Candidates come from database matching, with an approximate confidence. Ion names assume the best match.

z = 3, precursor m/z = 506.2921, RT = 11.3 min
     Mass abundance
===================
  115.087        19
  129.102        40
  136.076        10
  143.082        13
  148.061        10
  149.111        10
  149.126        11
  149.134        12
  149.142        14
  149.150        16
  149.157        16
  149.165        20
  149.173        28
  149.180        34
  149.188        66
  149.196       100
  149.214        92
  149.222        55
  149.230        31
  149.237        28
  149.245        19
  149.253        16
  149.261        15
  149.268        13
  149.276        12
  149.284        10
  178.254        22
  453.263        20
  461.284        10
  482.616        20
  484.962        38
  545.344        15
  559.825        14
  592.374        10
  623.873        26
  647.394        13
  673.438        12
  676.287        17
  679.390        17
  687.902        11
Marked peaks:
m/z 148.061: y1
m/z 545.344: y4
m/z 673.438: y5
m/z 559.825: y9^2
m/z 623.873: y10^2
m/z 687.902: y11^2
m/z 482.616: y12^3
m/z 143.082: b2
m/z 679.390: y11-NH3^2
m/z 115.087: a2
m/z 484.962: p-CH4SO^3
Top candidate: AAQKNM[Oxidation]ALKKIRE - fairly confident, 90%
Elemental formula: C64H117N21O19S
Monoisotopic mass: 1515.8555 Da
Mass error: -0.7 ppm
Intensity explained: 20%
Cleavages seen: 7 of 12
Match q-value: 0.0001
Protein match: Myosin-9 (MYH9, P35579)
Residues: 1096-1108
Taxon: Homo sapiens
Precursor neutral mass: 1515.854 Da

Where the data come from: The sample was taken from Homo sapiens. Sample conditions: material: cell lysate affinity pull-down; extract: anti-HA pull-down. The digesting enzyme was Glu-C. Acquisition details: instrument Orbitrap Fusion Lumos, fragmentation HCD.